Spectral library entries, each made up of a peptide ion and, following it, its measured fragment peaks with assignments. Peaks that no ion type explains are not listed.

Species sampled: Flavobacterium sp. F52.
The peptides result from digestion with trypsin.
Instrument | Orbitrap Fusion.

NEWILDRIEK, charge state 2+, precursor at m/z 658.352
<pre>
272.175 | 4 internal WI-CO
300.171 | 4 internal WI
430.170 | 36 b3
528.294 | 7 y8-NH3++
536.806 | 39 y8++
543.254 | 9 b4
545.338 | 19 y4
592.325 | 8 y9-H2O++
601.326 | 10 y9++
643.343 | 5 y5-NH3
649.345 | 6 precursor-H2O++
649.839 | 20 precursor-NH3++
650.337 | 22 precursor-NH3++ iso1
755.439 | 5 y6-H2O
756.419 | 16 y6-NH3
773.449 | 100 y6
886.533 | 74 y7
927.460 | 4 b7
1040.552 | 4 b8
1055.576 | 6 y8-NH3
1072.611 | 33 y8
</pre>
Assignment confidence: almost certain

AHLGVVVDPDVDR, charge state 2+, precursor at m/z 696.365
<pre>
209.106 | 22 b2
322.187 | 34 b3
379.207 | 19 b4
450.280 | 21 a5
478.276 | 36 b5
577.344 | 39 b6
584.265 | 7 y5-NH3
601.290 | 100 y5
660.845 | 26 y12++
676.407 | 6 b7
687.356 | 18 precursor-H2O++
716.321 | 22 y6
791.439 | 20 b8
815.388 | 38 y7
914.453 | 44 y8
1013.522 | 13 y9
1070.543 | 64 y10
1183.631 | 27 y11
</pre>
Assignment confidence: almost certain

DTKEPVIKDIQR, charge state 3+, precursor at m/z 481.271
<pre>
258.142 | 6 internal KE
330.194 | 14 y5++
345.179 | 4 b3
416.259 | 12 y3
442.929 | 33 y11+++
456.209 | 13 b4-H2O
456.265 | 8 b8++
474.217 | 31 b4
475.599 | 18 precursor-NH3+++
476.278 | 13 y8-NH3++
484.796 | 30 y8++
531.287 | 100 y4
540.312 | 23 y9-H2O++
549.320 | 23 y9++
571.265 | 32 b5
613.365 | 39 y10++
625.827 | 4 b11-NH3++
642.354 | 15 y5-NH3
652.318 | 5 b6-H2O
659.382 | 97 y5
663.886 | 12 y11++
670.339 | 48 b6
772.466 | 43 y6
783.421 | 7 b7
871.532 | 5 y7
968.578 | 16 y8
</pre>
Assignment confidence: almost certain